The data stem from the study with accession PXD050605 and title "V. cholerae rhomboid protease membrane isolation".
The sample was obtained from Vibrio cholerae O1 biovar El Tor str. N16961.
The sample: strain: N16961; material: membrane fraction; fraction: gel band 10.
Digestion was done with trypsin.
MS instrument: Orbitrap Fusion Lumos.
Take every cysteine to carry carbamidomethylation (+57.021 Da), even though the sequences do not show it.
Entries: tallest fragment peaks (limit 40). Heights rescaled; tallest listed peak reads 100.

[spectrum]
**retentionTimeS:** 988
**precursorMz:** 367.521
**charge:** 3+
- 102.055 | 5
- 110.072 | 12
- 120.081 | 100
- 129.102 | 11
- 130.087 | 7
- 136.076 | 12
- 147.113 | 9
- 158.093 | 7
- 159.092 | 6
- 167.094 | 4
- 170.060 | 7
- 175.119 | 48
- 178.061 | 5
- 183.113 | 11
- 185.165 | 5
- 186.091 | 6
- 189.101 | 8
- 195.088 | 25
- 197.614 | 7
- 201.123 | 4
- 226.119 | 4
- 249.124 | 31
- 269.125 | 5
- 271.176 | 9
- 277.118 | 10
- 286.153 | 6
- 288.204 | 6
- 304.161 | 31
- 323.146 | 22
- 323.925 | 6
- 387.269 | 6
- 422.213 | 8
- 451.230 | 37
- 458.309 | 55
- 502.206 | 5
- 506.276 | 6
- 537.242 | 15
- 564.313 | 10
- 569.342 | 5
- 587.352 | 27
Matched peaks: {"120.081": "F immonium", "175.119": "y(1)", "451.230": "y(3)", "249.124": "int FE-CO", "304.161": "y(2)", "195.088": "b(2)", "323.146": "b(3)", "537.242": "b(5)", "110.072": "H immonium", "277.118": "int FE", "564.313": "y(4)", "422.213": "b(4)", "158.093": "y(1)-NH3", "286.153": "y(2)-H2O", "269.125": "b(5)^2+", "102.055": "E immonium", "167.094": "a(2)", "226.119": "y(3)^2+"}
Assignment: GHQVDLFER (high)
PTMs: none; Explained intensity: 63%; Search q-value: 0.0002; Source protein: 2,4-dienoyl-CoA reductase (VC_1993, Q9KQK5); Residues: 395-403; Taxon: Vibrio cholerae